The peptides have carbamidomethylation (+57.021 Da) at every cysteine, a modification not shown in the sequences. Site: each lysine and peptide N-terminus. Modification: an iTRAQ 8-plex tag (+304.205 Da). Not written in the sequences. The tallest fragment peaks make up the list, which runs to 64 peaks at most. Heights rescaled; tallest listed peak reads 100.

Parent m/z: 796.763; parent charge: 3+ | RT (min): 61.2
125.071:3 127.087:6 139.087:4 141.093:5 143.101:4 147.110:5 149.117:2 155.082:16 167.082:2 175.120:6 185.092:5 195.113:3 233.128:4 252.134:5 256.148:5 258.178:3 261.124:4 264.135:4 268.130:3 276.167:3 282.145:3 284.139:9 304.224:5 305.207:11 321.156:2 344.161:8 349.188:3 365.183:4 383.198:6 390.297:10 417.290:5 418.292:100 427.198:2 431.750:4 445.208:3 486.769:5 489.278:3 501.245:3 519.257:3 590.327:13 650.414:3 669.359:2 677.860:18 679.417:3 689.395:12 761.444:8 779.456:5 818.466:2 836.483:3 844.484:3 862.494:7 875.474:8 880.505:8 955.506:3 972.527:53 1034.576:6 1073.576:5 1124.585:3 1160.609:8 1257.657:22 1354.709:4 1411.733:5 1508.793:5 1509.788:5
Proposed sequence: LPYTTPGPPSTPWVTNVTR
Certainty: 0.99
Lower-ranked matches: -
Modified residues: only the fixed ones; Chemical formula: C103[13C]7H170N27[15N]O31; Calculated monoisotopic mass: 2387.2792 Da; Share of listed intensity explained: 79%; Bond coverage: 15 of 18; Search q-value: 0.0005; Order not shown by the fragments: P2-T4, N16-V17
Fragment assignments:
| m/z | ion |
|---|---|
| 127.087 | int(PG-CO) |
| 155.082 | int(PG) |
| 167.082 | int(PS-H2O) |
| 175.120 | y1+ |
| 185.092 | int(PS) |
| 195.113 | int(PP) |
| 233.128 | int(PY-CO) |
| 252.134 | int(PGP) |
| 261.124 | int(PY) |
| 264.135 | int(PPS-H2O) |
| 276.167 | y2+ |
| 282.145 | int(PPS) |
| 284.139 | int(PW) |
| 349.188 | int(PGPP) |
| 390.297 | a1+ |
| 418.292 | b1+ |
| 486.769 | y8++ |
| 489.278 | y4+ |
| 501.245 | int(WVTN) |
| 590.327 | y5+ |
| 650.414 | a3+ |
| 677.860 | y12++ |
| 689.395 | y6+ |
| 761.444 | b4-H2O+ |
| 779.456 | b4+ |
| 862.494 | b5-H2O+ |
| 875.474 | y7+ |
| 880.505 | b5+ |
| 955.506 | y8-NH3+ |
| 972.527 | y8+ |
| 1034.576 | b7+ |
| 1073.576 | y9+ |
| 1160.609 | y10+ |
| 1257.657 | y11+ |
| 1354.709 | y12+ |
| 1411.733 | y13+ |
| 1508.793 | y14+ |
| 1509.788 | y14+ iso1 |

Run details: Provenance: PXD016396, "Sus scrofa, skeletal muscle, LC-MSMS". The sample was taken from Sus scrofa domesticus. Experimental condition: run type: fraction series; strain: Duroc x Landrace x Large White crossbred; material: longissimus dorsi skeletal muscle; multiplexed diets: control (1.31% lysine), lysine deficiency (0.83% lysine), lysine rescue, pooled reference; fraction: 14. For digestion, trypsin was used. Instrument = Orbitrap Fusion; fragmentation = HCD.